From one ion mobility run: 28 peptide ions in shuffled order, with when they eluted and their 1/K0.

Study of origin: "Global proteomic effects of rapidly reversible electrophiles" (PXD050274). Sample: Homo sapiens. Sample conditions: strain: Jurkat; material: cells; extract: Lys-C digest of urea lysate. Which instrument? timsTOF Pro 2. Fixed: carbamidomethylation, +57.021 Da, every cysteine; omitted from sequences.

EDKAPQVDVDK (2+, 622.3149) RT 17.2 min; 1/K0 = 0.920
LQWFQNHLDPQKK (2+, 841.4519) RT 27.6 min; 1/K0 = 1.082
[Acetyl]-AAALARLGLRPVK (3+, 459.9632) RT 37.0 min; 1/K0 = 0.767
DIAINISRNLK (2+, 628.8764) RT 29.5 min; 1/K0 = 0.988
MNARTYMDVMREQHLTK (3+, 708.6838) RT 27.3 min; 1/K0 = 0.950
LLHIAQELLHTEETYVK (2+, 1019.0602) RT 38.2 min; 1/K0 = 1.270
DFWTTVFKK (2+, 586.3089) RT 39.1 min; 1/K0 = 0.874
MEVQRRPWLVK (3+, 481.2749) RT 23.9 min; 1/K0 = 0.793
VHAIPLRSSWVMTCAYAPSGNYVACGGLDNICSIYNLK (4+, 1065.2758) RT 42.2 min; 1/K0 = 1.054
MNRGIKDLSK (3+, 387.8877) RT 15.5 min; 1/K0 = 0.737
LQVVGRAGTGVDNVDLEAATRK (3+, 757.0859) RT 27.2 min; 1/K0 = 1.037
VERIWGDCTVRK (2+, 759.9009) RT 21.4 min; 1/K0 = 1.015
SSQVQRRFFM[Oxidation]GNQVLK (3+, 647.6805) RT 24.4 min; 1/K0 = 0.878
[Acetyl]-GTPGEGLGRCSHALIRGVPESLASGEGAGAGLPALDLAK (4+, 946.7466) RT 39.2 min; 1/K0 = 1.180
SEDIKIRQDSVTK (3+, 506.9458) RT 18.0 min; 1/K0 = 0.782
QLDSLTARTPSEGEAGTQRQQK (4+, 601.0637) RT 20.1 min; 1/K0 = 0.924
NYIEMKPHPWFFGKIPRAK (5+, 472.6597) RT 31.2 min; 1/K0 = 0.810
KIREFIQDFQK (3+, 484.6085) RT 26.3 min; 1/K0 = 0.801
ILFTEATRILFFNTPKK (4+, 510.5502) RT 41.8 min; 1/K0 = 0.797
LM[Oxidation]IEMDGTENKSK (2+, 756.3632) RT 22.6 min; 1/K0 = 1.047
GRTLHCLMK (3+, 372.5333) RT 16.8 min; 1/K0 = 0.729
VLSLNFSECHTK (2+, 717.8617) RT 28.4 min; 1/K0 = 1.031
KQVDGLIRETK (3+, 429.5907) RT 17.7 min; 1/K0 = 0.780
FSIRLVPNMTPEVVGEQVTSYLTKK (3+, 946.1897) RT 45.3 min; 1/K0 = 1.170
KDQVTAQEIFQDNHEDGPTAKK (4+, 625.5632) RT 23.0 min; 1/K0 = 0.877
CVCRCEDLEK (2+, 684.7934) RT 15.7 min; 1/K0 = 0.966
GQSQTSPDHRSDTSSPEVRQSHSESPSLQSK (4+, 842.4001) RT 15.5 min; 1/K0 = 0.960
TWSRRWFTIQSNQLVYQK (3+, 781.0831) RT 33.2 min; 1/K0 = 0.938